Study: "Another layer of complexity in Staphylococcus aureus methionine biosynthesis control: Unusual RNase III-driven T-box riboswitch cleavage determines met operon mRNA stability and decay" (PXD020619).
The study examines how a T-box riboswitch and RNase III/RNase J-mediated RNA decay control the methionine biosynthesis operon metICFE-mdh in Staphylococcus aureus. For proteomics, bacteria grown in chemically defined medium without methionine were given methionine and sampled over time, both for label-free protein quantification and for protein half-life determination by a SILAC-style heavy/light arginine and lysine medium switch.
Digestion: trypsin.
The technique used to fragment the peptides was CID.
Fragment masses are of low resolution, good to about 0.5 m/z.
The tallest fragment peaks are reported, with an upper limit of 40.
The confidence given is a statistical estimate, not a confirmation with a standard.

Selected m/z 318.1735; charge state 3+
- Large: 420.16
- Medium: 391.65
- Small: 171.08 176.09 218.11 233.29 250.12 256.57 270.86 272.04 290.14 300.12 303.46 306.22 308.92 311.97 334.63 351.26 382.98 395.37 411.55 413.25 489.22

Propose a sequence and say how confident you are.
* LGNTTDR[+10.0083]R[+10.0083] (0.98)

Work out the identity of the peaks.
ion	m/z
y_7++	420.16
y_6++	391.65
y_2++	176.09
b_2	171.08
y_5++	334.63
y_2	351.26

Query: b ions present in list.
b2.